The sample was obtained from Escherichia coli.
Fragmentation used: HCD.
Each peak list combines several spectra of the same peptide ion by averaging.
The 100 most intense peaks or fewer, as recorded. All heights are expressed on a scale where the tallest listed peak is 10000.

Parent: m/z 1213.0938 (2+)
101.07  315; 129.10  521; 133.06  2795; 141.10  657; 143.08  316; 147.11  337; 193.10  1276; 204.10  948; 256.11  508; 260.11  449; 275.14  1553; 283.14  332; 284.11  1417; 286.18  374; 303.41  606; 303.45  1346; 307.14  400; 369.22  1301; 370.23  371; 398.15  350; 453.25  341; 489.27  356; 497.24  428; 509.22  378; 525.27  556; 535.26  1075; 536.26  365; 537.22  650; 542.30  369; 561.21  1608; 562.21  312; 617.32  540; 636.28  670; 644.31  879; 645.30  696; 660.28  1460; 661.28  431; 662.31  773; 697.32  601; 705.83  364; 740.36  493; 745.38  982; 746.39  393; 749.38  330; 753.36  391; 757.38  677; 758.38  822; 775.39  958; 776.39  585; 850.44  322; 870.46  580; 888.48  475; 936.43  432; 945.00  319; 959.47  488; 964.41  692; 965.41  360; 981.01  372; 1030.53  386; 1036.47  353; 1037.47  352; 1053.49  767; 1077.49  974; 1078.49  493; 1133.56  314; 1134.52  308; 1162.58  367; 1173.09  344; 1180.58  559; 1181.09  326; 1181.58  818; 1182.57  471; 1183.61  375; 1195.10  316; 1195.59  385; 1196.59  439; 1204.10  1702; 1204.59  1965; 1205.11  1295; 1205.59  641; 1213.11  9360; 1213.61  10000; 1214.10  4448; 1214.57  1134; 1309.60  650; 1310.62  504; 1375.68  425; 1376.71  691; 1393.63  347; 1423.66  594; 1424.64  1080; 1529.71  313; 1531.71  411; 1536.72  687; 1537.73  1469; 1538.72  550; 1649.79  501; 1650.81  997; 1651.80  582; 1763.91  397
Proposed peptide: TLNDAFIILDESQN[Deamidated]TTIEQMK (very strong, 99%)
Modified residues: deamidation on N14
Elemental formula: C104H169N25O39S
Explained intensity: 25%
Backbone bonds with an ion: 11 of 20
Order taken from the database: L2-F6, S12-N14, T16-I17, E18-M20
Explained peaks: immonium Q = 101.07; y1-H2O = 129.10; y1 = 147.11; b5-H2O = 497.24; y4 = 535.26; y4 M+1 = 536.26; b6-H2O = 644.31; b6-NH3 = 645.30; b6 = 662.31; y6 = 749.38; b7-H2O = 757.38; b7-NH3 = 758.38; b7 = 775.39; b7 M+1 = 776.39; y7 = 850.44; b8-H2O = 870.46; b8 = 888.48; y20++ = 1162.58; y10 = 1180.58; p-H2O++ = 1204.10; p-NH3++ = 1204.59; p-NH3++ M+1 = 1205.11; y11 = 1309.60; y11 M+1 = 1310.62; y12 = 1424.64; y13 = 1537.73; y13 M+1 = 1538.72; y14 = 1650.81; y14 M+1 = 1651.80; y15 = 1763.91